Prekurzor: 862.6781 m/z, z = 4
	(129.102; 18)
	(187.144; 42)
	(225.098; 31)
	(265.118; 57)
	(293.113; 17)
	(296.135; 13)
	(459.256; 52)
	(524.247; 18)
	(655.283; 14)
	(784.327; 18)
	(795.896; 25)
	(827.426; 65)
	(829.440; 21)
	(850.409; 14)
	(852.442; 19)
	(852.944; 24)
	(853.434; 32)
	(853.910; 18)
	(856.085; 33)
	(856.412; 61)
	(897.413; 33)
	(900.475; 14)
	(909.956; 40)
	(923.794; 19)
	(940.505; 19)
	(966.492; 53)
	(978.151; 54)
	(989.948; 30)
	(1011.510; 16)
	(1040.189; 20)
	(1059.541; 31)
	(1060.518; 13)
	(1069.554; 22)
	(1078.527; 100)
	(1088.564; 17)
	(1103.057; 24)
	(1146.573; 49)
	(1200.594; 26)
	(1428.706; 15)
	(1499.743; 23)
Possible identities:
#1 TIDSVYSTSLRELNASHYTEAEVHDLRNAR, weak, 60%
Identified fragments: a_2 = 187.144, int(ASH) = 296.135, b_23³⁺ = 856.412, y_24³⁺ = 923.794, b_26³⁺ = 978.151, y_27³⁺ = 1040.189, y_28³⁺ = 1078.527
Probably mixed in: EYSSWLDIHVEHSTAGAELPQSK, 3+, precursor 862.08. Ions: b_2 = 293.113, y_4 = 459.256, y_8 = 829.440, y_9 = 900.475, y_11 = 1088.564

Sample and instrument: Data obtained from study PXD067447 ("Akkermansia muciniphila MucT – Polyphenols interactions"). The sample was sourced from Akkermansia muciniphila ATCC BAA-835. Sample details: strain: MucT (ATCC BAA-835); material: cells; medium: basal medium; treatment: vehicle control; time: 21 h. The enzyme used for digestion was trypsin. Tandem mass spectra were obtained on Orbitrap Exploris 480 by means of HCD fragmentation.